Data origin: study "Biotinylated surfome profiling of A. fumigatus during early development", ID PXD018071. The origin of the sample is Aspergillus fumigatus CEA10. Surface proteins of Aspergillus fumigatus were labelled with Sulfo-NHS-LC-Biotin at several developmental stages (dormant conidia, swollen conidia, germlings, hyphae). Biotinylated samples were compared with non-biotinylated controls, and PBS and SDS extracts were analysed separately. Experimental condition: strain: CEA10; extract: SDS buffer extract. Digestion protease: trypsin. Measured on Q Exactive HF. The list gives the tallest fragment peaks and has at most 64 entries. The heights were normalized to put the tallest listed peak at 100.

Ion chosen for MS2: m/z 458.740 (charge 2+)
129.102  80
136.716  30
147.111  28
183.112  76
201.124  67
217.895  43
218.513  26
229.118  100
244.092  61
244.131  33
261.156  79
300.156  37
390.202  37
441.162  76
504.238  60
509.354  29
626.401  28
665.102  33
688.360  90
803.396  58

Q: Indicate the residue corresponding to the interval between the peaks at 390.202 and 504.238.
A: Measured gap 114.036 versus residue mass 114.043: a match to asparagine (N).

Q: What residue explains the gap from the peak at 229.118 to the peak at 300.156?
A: The difference is 71.038, which corresponds to alanine (A), residue mass 71.037.

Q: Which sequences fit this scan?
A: IDALNENK (prob. 0.99)

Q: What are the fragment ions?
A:
129.102,y1-H2O
147.111,y1
201.124,a2
229.118,b2
244.092,internal-NE
244.131,y2-NH3
261.156,y2
300.156,b3
390.202,y3
504.238,y4
688.360,y6
803.396,y7